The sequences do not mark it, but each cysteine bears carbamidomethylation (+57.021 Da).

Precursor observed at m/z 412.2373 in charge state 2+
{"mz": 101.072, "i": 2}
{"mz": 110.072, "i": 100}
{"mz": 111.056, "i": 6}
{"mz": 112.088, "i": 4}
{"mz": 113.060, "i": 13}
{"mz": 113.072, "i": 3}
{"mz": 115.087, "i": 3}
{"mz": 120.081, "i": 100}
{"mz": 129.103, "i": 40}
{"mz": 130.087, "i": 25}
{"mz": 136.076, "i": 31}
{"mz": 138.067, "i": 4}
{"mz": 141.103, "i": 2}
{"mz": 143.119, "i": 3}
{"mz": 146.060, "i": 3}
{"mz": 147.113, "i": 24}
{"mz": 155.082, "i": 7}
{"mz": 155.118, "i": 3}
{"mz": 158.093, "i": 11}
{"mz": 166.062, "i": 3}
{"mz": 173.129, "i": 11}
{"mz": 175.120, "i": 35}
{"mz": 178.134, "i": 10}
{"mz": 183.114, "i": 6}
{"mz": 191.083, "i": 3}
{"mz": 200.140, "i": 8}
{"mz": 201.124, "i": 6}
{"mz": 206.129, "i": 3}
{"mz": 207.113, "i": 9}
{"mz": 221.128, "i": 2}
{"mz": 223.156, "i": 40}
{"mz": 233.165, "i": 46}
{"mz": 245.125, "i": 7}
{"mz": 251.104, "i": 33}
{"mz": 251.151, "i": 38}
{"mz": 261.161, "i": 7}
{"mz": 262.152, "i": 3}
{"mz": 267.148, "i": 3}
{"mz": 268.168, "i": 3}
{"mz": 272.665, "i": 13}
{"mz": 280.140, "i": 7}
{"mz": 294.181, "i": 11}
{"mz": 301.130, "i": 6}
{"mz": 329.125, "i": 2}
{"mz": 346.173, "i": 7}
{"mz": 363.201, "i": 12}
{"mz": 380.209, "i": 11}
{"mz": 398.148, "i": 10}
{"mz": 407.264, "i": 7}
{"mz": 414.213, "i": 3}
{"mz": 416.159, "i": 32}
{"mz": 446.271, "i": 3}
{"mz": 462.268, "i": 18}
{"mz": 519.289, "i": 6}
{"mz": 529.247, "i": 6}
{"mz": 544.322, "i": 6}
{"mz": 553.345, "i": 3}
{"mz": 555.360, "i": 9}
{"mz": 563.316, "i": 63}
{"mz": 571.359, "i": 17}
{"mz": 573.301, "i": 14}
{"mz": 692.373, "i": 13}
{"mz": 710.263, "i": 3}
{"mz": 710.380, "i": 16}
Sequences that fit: {"LFTVTSR": "near certain"}
PTMs: none; Bond coverage: 6 of 6; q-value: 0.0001; Measured neutral mass: 822.460 Da
Fragment assignments:
- 120.08: F immonium
- 563.32: y5
- 233.17: a2
- 175.12: y1
- 462.27: y4
- 710.38: y6
- 692.37: y6-H2O
- 363.20: y3
- 158.09: y1-NH3
- 261.16: b2
- 245.13: y2-NH3
- 346.17: y3-NH3
- 544.32: b5-H2O
- 112.09: R-NH3 immonium
- 262.15: y2

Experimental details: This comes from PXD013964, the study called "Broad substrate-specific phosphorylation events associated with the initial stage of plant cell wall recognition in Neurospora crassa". The sample material stems from Neurospora crassa. Experimental condition: strain: FGSC 2489; genotype: wild type; medium: Vogel's salts, pre-grown on 2% sucrose; treatment: D-xylose; dose: 2 mM; time: 2 minute. The protease here was trypsin. The instrument used was Q Exactive.